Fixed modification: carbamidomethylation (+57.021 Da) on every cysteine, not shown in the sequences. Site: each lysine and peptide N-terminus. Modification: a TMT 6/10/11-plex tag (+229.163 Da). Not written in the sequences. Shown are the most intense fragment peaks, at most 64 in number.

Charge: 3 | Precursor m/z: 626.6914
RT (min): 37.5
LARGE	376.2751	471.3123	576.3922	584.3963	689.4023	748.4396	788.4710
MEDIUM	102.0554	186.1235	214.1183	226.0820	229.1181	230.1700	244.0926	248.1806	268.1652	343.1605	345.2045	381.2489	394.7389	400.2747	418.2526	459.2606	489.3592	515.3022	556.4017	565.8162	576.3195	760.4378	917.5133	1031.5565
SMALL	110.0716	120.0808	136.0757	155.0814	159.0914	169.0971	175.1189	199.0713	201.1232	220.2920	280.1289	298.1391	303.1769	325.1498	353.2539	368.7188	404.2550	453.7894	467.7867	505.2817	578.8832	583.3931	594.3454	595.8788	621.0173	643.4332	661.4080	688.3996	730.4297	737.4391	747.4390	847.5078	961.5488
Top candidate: TSSALVENVGDSLK
Match confidence: 0.99
Alternatives: none close
PTMs: only the fixed ones
Formula: C75[13C]8H142N18[15N]2O28
Calculated monoisotopic mass: 1877.0512 Da
Error: +0.6 ppm
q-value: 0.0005
Order not shown by the fragments: T1-S2, G10-D11
Peak labels:
689.4023	b5
748.4396	y5
376.2751	y1
788.4710	b6
576.3922	y3
576.3195	b4
489.3592	y2
917.5133	b7
230.1700	cleaved tag
1031.5565	b8
226.0820	int. EN-H2O
244.0926	int. EN
229.1181	int. VE
186.1235	int. NV-CO
418.2526	b2
102.0554	imm. E
343.1605	int. VEN
214.1183	int. NV
730.4297	y5-H2O
847.5078	y6
621.0173	prec-NH3+++
661.4080	a5
961.5488	y7
201.1232	int. SL
505.2817	b3
325.1498	int. VEN-H2O

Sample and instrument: Sample organism: Oceanidesulfovibrio marinus. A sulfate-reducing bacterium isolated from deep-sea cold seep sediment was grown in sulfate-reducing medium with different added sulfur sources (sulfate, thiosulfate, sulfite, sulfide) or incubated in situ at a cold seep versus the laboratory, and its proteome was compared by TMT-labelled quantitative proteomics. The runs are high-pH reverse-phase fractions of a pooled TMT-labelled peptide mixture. Sample details: run type: fraction series; strain: CS1; material: cells. The enzyme used for digestion was trypsin. Instrument used: Q Exactive Plus. Fragmentation used: HCD.